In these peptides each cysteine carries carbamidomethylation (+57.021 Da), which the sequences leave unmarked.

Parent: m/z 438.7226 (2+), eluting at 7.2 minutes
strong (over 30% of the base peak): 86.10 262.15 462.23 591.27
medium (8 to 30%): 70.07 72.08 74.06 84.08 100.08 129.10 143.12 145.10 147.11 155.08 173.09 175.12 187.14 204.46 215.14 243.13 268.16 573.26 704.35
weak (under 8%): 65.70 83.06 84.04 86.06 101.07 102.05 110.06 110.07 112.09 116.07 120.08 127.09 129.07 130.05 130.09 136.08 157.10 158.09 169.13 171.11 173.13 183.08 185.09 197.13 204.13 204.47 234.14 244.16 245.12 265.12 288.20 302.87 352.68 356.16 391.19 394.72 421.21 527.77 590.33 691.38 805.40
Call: ATLEAESR
Reliability: 0.99
Calculated monoisotopic mass: 875.4349 Da | Share of listed intensity explained: 66% | Bonds covered: 7 of 7 | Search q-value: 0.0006 | Protein's organism: Mus musculus
Labelled peaks: y1 175.12 | y2 262.15 | y3 391.19 | y4 462.23 | y5 591.27 | y6 704.35 | y6^2+ 352.68 | y7 805.40 | b2 173.09 | y1-NH3 158.09 | y2-NH3 245.12 | y5-H2O 573.26 | b2-H2O 155.08 | b3-H2O 268.16 | a2 145.10 | int TL-CO 187.14 | int TL-H2O 197.13 | int TL 215.14 | int LE 243.13 | imm(T) 74.06 | imm(E-H2O) 84.04 | imm(L/I) 86.10 | imm(E) 102.05 | imm(R-NH3) 112.09

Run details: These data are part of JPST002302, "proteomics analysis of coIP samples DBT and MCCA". The sample comes from Mus musculus. Recorded for this sample: genotype: wild type; treatment: anti-MCCA antibody pull-down. enzyme=trypsin. MS2 spectra: HCD, acquired on Q Exactive.